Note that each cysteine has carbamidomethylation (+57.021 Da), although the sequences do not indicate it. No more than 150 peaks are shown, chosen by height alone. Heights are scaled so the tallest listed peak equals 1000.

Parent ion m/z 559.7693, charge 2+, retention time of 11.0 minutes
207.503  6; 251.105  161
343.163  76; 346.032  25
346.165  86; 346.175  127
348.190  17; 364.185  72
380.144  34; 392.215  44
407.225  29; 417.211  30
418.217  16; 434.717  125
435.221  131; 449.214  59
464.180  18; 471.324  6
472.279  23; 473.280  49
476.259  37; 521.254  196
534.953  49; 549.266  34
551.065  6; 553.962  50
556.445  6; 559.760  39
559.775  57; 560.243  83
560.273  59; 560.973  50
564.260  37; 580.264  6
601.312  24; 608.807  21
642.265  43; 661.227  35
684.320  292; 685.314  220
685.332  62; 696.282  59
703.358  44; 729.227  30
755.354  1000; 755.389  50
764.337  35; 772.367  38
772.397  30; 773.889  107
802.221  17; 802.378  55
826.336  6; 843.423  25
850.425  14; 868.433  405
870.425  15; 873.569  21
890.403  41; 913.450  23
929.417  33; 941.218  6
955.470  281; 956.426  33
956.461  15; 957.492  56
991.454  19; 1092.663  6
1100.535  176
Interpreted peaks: 251.105 b_2, 346.175 b_3-H2O, 348.190 internal-IAY, 364.185 b_3, 380.144 internal-YES, 392.215 y_4, 407.225 a_4, 417.211 b_4-H2O, 418.217 b_4-H2O iso1, 434.717 y_8²⁺, 435.221 b_4, 521.254 y_5, 580.264 b_5-H2O, 684.320 y_6, 755.354 y_7, 850.425 y_8-H2O, 868.433 y_8, 955.470 y_9
Candidates, best first:
1) YSIAYESTGK (99%)
Modifications: none; Elemental formula: C50H75N11O18; Share of listed intensity explained: 57%; Cleavages seen: 6 of 9; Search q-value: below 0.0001; From protein: Protein SSH4 (SSH4, P32343); Species: Saccharomyces cerevisiae; Order not fixed by the main ion series: S7-K10

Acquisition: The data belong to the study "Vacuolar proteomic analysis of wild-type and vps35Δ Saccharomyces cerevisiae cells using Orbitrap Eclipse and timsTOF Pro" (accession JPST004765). The sample was obtained from Saccharomyces cerevisiae. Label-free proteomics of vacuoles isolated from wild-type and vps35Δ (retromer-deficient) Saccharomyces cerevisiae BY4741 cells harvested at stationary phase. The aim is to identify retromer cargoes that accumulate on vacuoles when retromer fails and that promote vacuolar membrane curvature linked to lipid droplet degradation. Sample details: strain: BY4741; material: isolated vacuoles; genotype: wild type; time: stationary phase. Proteins were proteolysed with trypsin.